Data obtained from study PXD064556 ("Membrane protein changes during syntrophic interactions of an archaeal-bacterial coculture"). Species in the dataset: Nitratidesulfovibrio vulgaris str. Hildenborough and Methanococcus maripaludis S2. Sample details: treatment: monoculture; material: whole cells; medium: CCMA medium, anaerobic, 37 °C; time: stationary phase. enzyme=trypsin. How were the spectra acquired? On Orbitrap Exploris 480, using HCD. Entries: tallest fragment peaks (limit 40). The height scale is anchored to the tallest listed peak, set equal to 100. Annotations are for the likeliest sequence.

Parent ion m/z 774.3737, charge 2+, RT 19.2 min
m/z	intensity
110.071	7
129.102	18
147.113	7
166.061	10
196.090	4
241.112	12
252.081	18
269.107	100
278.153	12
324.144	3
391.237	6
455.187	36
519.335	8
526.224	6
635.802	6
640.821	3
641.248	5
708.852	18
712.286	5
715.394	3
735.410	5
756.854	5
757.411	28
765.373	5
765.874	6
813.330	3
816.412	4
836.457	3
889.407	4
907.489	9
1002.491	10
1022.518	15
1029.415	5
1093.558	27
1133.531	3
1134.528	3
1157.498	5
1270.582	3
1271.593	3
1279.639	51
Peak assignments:
147.11,y1
278.15,y2
391.24,y3
519.34,y4
735.41,y6
836.46,y7
907.49,y8
1022.52,y9
1093.56,y10
1279.64,y11
708.85,y12^2
269.11,b2
455.19,b3
526.22,b4
641.25,b5
712.29,b6
813.33,b7
1029.42,b9
1157.50,b10
1270.58,b11
635.80,b11^2
129.10,y1-18
241.11,a2
765.37,prec-18^2
324.14,int HW
110.07,imm(H)
765.87,prec-18^2 13C
1271.59,b11 13C
Best match: MHWADATSEKIMK
Chance of being right: 0.99
Modifications: none
Calculated monoisotopic mass: 1546.7272 Da
Cleavages seen: 11 of 12
Protein: Lysine--tRNA ligase (lysS, P0CW67)
Position in protein: 1-13
Species: Methanococcus maripaludis
Precursor neutral mass: 1546.733 Da